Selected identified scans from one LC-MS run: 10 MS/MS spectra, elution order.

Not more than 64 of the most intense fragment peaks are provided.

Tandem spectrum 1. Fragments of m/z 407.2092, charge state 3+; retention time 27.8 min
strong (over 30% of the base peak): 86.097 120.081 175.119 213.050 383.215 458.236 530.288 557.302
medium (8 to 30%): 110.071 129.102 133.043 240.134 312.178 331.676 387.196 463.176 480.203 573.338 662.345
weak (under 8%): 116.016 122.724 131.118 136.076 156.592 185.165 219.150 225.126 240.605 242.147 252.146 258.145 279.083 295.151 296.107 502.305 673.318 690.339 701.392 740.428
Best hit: C[Carbamidomethyl]YRPLFAHR, probability 0.99
Elemental formula: C55H82N18O12S; Protein's organism: Dreissena polymorpha
Labelled peaks:
imm(F) 120.081
imm(L/I) 86.097
y1 175.119
y4 530.288
y3 383.215
imm(H) 110.071
b3 480.203
a5 662.345
y2 312.178
b3-NH3 463.176
a1 133.043
b5 690.339
b3 2+ 240.605
y6 740.428
imm(Y) 136.076
b5-NH3 673.318
y2 2+ 156.592
y2-NH3 295.151
a2 296.107

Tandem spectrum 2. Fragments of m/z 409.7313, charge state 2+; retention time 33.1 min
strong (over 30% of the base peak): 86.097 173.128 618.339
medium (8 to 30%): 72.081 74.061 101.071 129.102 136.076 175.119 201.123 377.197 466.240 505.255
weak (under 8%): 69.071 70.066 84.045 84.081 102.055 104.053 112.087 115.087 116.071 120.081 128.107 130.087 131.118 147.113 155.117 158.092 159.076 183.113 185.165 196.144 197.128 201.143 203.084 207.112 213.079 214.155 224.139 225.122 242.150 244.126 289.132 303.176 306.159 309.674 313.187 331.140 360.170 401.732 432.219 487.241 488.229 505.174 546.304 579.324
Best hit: TVIQAMR, probability 0.98
Elemental formula: C34H63N11O10S; Protein's organism: Dreissena polymorpha
Labelled peaks:
a2 173.128
imm(L/I) 86.097
y5 618.339
y4 505.255
b2 201.123
y1 175.119
y3 377.197
imm(Q) 101.071
imm(V) 72.081
a1 74.061
int. IQ 242.150
y4-NH3 488.229
y3-NH3 360.170
y1-NH3 158.092
imm(Q-NH3) 84.045
y2-NH3 289.132
int. IQA 313.187
y4-H2O 487.241
y2 306.159
imm(M) 104.053
imm(R-NH3) 112.087
b2-H2O 183.113
int. IQ-CO 214.155
y5 2+ 309.674
int. AM 203.084

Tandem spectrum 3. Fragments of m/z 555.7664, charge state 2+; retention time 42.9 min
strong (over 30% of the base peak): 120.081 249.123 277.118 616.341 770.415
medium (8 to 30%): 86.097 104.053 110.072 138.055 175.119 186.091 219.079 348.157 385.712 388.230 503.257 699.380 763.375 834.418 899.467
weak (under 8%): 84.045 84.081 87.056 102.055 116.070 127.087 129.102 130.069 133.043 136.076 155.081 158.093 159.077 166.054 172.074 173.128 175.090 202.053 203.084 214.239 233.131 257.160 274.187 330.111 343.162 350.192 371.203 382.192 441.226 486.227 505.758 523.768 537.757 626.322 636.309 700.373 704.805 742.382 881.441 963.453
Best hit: FEAM[Oxidation]IDNVR, probability 0.99
Elemental formula: C47H75N13O16S; Protein's organism: Dreissena polymorpha
Labelled peaks:
imm(F) 120.081
a2 249.123
y7-CH4SO 770.415
b2 277.118
y5 616.341
y4 503.257
y1 175.119
y3 388.230
y7 834.418
y6-CH4SO 699.380
imm(M) 104.053
imm(L/I) 86.097
b3 348.157
int. AM[Oxidation] 219.079
y6 763.375
imm(E) 102.055
y6-CH4SO 2+ 350.192
imm(E-H2O) 84.045
y2 274.187
y1-NH3 158.093
y8 963.453
y3-NH3 371.203
y6 2+ 382.192
y2-NH3 257.160
precursor-CH4SO 2+ 523.768
imm(N) 87.056
y4-NH3 486.227
int. IDN 343.162

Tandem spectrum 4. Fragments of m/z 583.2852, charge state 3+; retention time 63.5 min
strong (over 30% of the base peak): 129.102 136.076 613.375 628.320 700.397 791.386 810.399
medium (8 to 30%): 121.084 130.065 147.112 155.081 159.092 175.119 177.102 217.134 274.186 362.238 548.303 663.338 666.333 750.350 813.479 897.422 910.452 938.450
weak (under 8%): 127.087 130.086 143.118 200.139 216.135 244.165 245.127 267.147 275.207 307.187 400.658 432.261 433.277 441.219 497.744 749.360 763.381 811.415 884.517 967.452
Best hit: RLWGDYFFDDASKK, probability 0.99
Elemental formula: C82H114N20O23; Protein's organism: Dreissena polymorpha
Labelled peaks:
imm(Y) 136.076
b5 628.320
y1-H2O 129.102
b6 791.386
y7 810.399
b7 938.450
y1 147.112
imm(W) 159.092
y5 548.303
a7 910.452
y3 362.238
int. SK 216.135
y4 433.277
y1-NH3 130.086
y2 275.207
b2-NH3 2+ 127.087

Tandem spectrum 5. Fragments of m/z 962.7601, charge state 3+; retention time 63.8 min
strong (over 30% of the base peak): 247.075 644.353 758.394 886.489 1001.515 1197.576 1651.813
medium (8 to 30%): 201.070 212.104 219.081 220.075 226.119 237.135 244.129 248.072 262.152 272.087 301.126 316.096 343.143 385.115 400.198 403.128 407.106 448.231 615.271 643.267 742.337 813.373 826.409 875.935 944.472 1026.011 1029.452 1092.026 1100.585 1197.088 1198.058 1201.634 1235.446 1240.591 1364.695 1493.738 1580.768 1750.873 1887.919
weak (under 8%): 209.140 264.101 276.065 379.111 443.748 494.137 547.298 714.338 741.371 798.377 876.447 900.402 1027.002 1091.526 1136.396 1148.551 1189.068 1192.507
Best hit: MDC[Carbamidomethyl]SPNMYHVASEYTVDKNPVWSR, probability 0.99
Elemental formula: C124H184N34O40S3; Protein's organism: Dreissena polymorpha
Labelled peaks:
y5 644.353
y6 758.394
y7 886.489
y8 1001.515
y14 1651.813
b2 247.075
y13 1580.768
y9 1100.585
b3 407.106
y10 1201.634
y16 2+ 944.472
y15 1750.873
y11 1364.695
int. PNMYHV 742.337
int. PNMYH 643.267
int. PN 212.104
int. PNM 343.143
a2 219.081
y3 448.231
y2 262.152
y18 2+ iso1 1092.026
y21 2+ 1240.591
y12 1493.738
y15 2+ 875.935
y17 2+ 1026.011
y14 2+ 826.409
int. HV 237.135
y16 1887.919
int. C[Carbamidomethyl]S 248.072
int. DK 244.129
int. C[Carbamidomethyl]S-CO 220.075
int. YHV 400.198
int. DC[Carbamidomethyl] 276.065
y7 2+ 443.748
b9 1136.396
int. HV-CO 209.140
b4 494.137
y19 2+ 1148.551
a3 379.111
y6-NH3 741.371
y18 2+ 1091.526
y4 547.298

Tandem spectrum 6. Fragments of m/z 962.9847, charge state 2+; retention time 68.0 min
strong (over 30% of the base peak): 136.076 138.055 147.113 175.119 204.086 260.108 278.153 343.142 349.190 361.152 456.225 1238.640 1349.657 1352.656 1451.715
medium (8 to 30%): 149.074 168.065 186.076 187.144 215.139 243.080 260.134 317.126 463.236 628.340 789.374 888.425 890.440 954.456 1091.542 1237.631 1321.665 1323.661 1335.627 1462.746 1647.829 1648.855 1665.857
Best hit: MQTLVDQTRFELNAMK, probability 0.99
Elemental formula: C82H137N23O26S2; Protein's organism: Dreissena polymorpha
Labelled peaks:
b2 260.108
b3 361.152
y11 1352.656
y1 147.113
y2 278.153
b11 1349.657
y12 1451.715
b3-H2O 343.142
y3 349.190
b4-H2O 456.225
y10 1237.631
y14-NH3 1648.855
int. TL-CO 187.144
y14 1665.857
b12 1462.746
a11 1321.665
int. TL 215.139
b14 1647.829
b2-NH3 243.080
int. NAM 317.126
precursor-NH3 2+ 954.456
y11-NH3 1335.627
y4 463.236

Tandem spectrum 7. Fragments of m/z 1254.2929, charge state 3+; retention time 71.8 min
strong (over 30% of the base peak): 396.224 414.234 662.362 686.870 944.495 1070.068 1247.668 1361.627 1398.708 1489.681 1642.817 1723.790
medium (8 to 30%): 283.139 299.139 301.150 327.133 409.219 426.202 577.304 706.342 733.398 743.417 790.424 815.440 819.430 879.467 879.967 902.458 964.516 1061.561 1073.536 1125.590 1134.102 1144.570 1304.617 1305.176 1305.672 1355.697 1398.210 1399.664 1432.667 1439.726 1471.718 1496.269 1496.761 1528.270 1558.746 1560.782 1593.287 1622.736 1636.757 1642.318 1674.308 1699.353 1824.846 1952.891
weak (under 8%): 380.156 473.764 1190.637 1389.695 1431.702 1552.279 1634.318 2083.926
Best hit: GDKIYELM[Oxidation]GEDNLQPNGIQGSLPLSERPALGNYR, probability 0.99
Elemental formula: C162H258N46O55S; Protein's organism: Dreissena polymorpha
Labelled peaks:
y20 2+ 1070.068
b4 414.234
y26 2+ iso1 1398.708
y30-CH4SO 2+ iso1 1642.817
y23 2+ 1247.668
y12 2+ 686.870
b4-H2O 396.224
y28-CH4SO 2+ iso1 1496.761
b3-H2O 283.139
y27-CH4SO 2+ 1439.726
y24 2+ iso1 1305.672
y26 2+ 1398.210
y30-CH4SO 2+ 1642.318
b26-NH3 2+ 1399.664
y7 790.424
b3 301.150
y10-H2O 1144.570
y15 2+ 815.440
b6 706.342
y16 2+ iso1 879.967
b7 819.430
y18 2+ 964.516
y21 2+ 1134.102
y16 2+ 879.467
y30 2+ 1674.308
y12-NH3 1355.697
y24 2+ 1305.176
b8-CH4SO 902.458
b5 577.304
y20-NH3 2+ 1061.561
y28-CH4SO 2+ 1496.269
y21-NH3 2+ 1125.590
b14 1622.736
y27 2+ 1471.718
b14-CH4SO 1558.746
y13 2+ 743.417
y28 2+ 1528.270
y22 2+ 1190.637
y26-NH3 2+ 1389.695
y8 2+ 473.764
Probably co-isolated: YYVMGATSFGAGC[Carbamidomethyl]AEPNAPGVYAR/2 at m/z 1255.07, with b2 327.133, y3 409.219, b3 426.202, y6 662.362, y7 733.398, y9 944.495, y10 1073.536, y13 1361.627, y14 1432.667, y15 1489.681, y16 1636.757, y17 1723.790, y18 1824.846, y20 1952.891, y21 2083.926

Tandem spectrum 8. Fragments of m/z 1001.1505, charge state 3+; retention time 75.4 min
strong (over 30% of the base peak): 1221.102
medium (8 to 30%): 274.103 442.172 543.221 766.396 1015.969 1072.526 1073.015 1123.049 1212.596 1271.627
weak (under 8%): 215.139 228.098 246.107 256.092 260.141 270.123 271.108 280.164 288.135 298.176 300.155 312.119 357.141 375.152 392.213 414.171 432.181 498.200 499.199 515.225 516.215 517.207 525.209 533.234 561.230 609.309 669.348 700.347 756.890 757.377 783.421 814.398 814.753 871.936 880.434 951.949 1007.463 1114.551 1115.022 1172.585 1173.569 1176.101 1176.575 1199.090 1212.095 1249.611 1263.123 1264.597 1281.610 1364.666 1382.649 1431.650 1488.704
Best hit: DGTWTPVTLQC[Carbamidomethyl]TELTC[Carbamidomethyl]GALNPPSNGRR, probability 0.90
Elemental formula: C125H201N39O43S2; Protein's organism: Dreissena polymorpha
Labelled peaks:
y22 2+ 1221.102
y20 2+ 1123.049
y23 2+ 1271.627
y7-NH3 766.396
y22-NH3 2+ 1212.596
b3 274.103
b5-H2O 543.221
b4-H2O 442.172
y19 2+ 1072.526
y18 2+ 1015.969
y21 2+ 1172.585
y18-NH3 2+ 1007.463
y7 783.421
y17 2+ 951.949
int. TW 288.135
y7 2+ 392.213
y24 2+ 1364.666
int. TPV 298.176
b5 561.230
b3-H2O 256.092
y8-NH3 880.434
y23-NH3 2+ 1263.123
y22-H2O 2+ 1212.095
a3 246.107
int. TW-H2O 270.123
y16 2+ 871.936
y14 2+ 756.890
int. TW-CO 260.141
int. TPV-H2O 280.164
a5 533.234
y13-NH3 1382.649
int. TL 215.139
y6-NH3 669.348
y13 2+ 700.347
y12-NH3 1281.610
int. PPSNGR 609.309

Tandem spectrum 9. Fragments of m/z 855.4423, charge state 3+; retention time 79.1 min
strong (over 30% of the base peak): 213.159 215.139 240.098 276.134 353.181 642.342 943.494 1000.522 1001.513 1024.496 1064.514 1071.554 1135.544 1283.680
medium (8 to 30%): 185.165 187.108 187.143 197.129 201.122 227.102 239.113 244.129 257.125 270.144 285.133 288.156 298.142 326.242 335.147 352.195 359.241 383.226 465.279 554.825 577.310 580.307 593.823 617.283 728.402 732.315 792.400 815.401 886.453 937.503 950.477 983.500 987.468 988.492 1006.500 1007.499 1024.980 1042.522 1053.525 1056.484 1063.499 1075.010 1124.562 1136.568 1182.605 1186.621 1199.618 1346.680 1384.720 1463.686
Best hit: QQILDKLDSIFQAGGGTNTAM[Oxidation]ALR, probability 0.90
Elemental formula: C109H182N32O37S; Protein's organism: Dreissena polymorpha
Labelled peaks:
y11 1064.514
b11-H2O 2+ 642.342
y11-CH4SO 1000.522
y12-CH4SO 1071.554
b11-H2O 1283.680
y12 1135.544
y10-CH4SO 943.494
b2-NH3 240.098
b3-NH3 353.181
b2-H2O 239.113
y13-CH4SO 1199.618
b2 257.125
y10 1007.499
b23-H2O 2+ 1186.621
y9 950.477
y7-CH4SO 728.402
b5-H2O 580.307
y7 792.400
y5 577.310
b3-H2O 352.195
y14-CH4SO 1346.680
y3 359.241
b4-H2O 465.279
b8-NH3 937.503

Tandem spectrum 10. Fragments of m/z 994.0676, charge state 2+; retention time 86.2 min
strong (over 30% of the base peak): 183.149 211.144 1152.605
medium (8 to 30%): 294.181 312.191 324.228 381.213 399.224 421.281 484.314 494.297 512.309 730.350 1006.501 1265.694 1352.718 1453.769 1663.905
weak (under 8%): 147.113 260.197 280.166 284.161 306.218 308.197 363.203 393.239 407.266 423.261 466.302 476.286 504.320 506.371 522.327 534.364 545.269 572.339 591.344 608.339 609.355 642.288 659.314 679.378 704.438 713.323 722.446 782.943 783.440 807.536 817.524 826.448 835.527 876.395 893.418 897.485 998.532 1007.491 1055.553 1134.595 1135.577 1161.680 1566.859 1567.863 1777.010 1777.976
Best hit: LPLPLTSLPGTAFANAYIK, probability 0.99
Elemental formula: C95H151N21O25
Labelled peaks:
y11 1152.605
b2 211.144
a2 183.149
y4 494.297
int. PLT 312.191
y16 1663.905
int. PLT-H2O 294.181
y13 1352.718
b3 324.228
int. PLTS 399.224
y14 1453.769
int. PLTSL 512.309
b4 421.281
y12 1265.694
y5 608.339
b7-H2O 704.438
y2 260.197
b3-H2O 306.218
y6 679.378
y4-H2O 476.286
b8 835.527
y7 826.448
y11-NH3 1135.577
int. PLP 308.197
y10 1055.553
b12 1161.680
y1 147.113
y3 423.261
b7 722.446
y8 897.485
b8-H2O 817.524
y17 1777.010
a5 506.371
y15 iso1 1567.863
int. PLPLT 522.327
int. PGTAFA 545.269
y9 998.532
y15 1566.859
b5 534.364
y11-H2O 1134.595
a8 807.536

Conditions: This sample is of Dreissena polymorpha origin. The study looks for immune proteins of the zebra mussel Dreissena polymorpha by exposing pooled hemolymph ex vivo for 4 h to the protozoan Cryptosporidium parvum or to RNA poly I:C (a virus mimic), against unexposed controls. Hemocytes and plasma were analysed separately by label-free shotgun proteomics, with five replicates per condition and compartment. The digest was prepared with trypsin. Run on Q Exactive HF.